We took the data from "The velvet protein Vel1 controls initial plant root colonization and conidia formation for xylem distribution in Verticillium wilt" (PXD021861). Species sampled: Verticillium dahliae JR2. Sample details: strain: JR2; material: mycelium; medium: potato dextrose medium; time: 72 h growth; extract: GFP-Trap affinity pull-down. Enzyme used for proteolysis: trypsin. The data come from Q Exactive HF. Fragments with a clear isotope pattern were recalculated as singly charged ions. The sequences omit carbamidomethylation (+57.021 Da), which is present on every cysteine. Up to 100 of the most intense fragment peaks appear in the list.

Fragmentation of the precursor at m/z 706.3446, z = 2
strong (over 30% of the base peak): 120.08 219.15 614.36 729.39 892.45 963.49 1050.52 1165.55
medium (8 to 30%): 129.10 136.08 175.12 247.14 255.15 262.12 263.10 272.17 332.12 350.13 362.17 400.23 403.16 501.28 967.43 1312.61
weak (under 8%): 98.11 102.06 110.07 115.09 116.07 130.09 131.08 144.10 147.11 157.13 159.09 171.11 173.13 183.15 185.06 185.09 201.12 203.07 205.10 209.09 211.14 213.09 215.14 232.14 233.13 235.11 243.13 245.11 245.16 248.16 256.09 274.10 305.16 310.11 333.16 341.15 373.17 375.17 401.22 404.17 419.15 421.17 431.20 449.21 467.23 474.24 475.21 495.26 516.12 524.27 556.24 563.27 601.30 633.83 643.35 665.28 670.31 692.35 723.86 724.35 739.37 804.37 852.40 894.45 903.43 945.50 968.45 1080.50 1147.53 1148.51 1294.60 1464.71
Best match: VFDSAYDLTQPR
Posterior probability: 99%
Mods: none | Chemical formula: C63H94N16O21 | Precursor mass error: -2.3 ppm | Intensity explained: 77% | Bonds covered: 11 of 11 | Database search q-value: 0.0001 | Neutral mass: 1410.675 Da
Marked peaks: 120.08 -> Imm-F, 136.08 -> Imm-Y, 175.12 -> y1, 185.06 -> int DS-18, 203.07 -> int DS, 215.14 -> int LT, 219.15 -> a2, 235.11 -> int AY, 247.14 -> b2, 255.15 -> y2-17, 256.09 -> int DSA-18, 263.10 -> int FD, 272.17 -> y2, 274.10 -> int DSA, 332.12 -> int FDS-18, 350.13 -> int FDS, 362.17 -> b3, 400.23 -> y3, 431.20 -> b4-18, 449.21 -> b4, 501.28 -> y4, 614.36 -> y5, 729.39 -> y6, 892.45 -> y7, 963.49 -> y8, 1050.52 -> y9, 1147.53 -> y10-18, 1165.55 -> y10, 1294.60 -> y11-18, 1312.61 -> y11